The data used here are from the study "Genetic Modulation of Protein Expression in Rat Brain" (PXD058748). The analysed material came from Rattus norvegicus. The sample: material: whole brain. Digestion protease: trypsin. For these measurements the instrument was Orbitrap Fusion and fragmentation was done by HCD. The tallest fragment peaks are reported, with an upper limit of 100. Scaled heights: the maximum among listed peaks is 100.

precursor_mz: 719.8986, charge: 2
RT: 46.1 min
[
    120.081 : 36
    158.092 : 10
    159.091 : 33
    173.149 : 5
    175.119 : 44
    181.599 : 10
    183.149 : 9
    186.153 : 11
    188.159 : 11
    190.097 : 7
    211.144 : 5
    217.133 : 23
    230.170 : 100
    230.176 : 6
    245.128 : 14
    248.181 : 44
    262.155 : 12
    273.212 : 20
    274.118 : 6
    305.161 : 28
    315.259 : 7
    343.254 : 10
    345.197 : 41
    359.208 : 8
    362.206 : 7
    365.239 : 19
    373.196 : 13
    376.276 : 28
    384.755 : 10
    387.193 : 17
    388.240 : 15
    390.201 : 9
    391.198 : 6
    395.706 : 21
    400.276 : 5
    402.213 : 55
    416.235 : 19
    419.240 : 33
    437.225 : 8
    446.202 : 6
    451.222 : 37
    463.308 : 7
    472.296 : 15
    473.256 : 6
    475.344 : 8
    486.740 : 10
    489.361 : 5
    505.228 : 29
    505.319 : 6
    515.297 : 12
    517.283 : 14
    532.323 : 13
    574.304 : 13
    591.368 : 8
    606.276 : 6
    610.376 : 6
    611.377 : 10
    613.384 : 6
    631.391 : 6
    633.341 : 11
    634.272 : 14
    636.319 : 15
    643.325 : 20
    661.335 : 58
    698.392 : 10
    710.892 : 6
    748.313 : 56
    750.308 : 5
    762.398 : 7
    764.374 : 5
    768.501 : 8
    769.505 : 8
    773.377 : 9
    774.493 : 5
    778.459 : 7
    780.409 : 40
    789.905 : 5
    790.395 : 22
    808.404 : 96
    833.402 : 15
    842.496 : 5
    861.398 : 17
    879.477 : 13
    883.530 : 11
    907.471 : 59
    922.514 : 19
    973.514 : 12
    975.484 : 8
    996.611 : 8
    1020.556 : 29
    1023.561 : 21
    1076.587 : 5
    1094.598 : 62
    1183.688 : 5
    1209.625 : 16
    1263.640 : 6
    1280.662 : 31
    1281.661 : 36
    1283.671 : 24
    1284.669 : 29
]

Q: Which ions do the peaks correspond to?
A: F immonium = 120.08, y1-NH3 = 158.09, y1 = 175.12, internal LP-CO = 183.15, internal LP = 211.14, internal PF-CO = 217.13, tag ion = 230.17, internal PF = 245.13, y2-NH3 = 305.16, b1 = 345.20, a2 = 388.24, internal GSFV = 391.20, y3-NH3 = 402.21, b2 = 416.24, y3 = 419.24, y4-NH3 = 515.30, b3 = 517.28, y4 = 532.32, b4 = 574.30, y5 = 631.39, a5 = 633.34, b5-H2O = 643.33, b5 = 661.34, p-H2O 2+ = 710.89, y6 = 778.46, a6 = 780.41, b6-H2O = 790.40, b6 = 808.40, a7 = 879.48, b7 = 907.47, y8 = 922.51, b8 = 1020.56, y9 = 1023.56, y10-H2O = 1076.59, y10 = 1094.60

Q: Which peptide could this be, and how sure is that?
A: [TMT6plex]-DATGSFVLPFR - 99%

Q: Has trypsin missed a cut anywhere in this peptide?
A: None.